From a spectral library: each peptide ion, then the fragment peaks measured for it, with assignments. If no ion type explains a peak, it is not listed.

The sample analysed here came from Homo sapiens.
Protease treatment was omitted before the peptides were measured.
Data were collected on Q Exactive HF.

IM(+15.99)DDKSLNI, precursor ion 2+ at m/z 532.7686
84.081; 69 (immonium K-NH3) / 86.097; 999 (immonium L/I) / 87.056; 28 (immonium N) / 132.102; 122 (y1+) / 173.129; 30 (int SL-CO)
197.129; 24 (b2-CH4SO+) / 201.124; 74 (int SL) / 228.135; 29 (y2-H2O+) / 229.119; 78 (y2-NH3+) / 246.145; 69 (y2+)
261.127; 71 (b2+) / 376.153; 20 (b3+) / 491.178; 26 (b4+) / 689.383; 27 (y6+) / 706.308; 27 (b6+)
804.411; 131 (y7+) / 819.388; 28 (b7+) / 887.450; 28 (y8-CH4SO+) / 933.433; 44 (b8+) / 934.420; 76 (y8-NH3+)
951.445; 72 (y8+)
Certainty: 0.99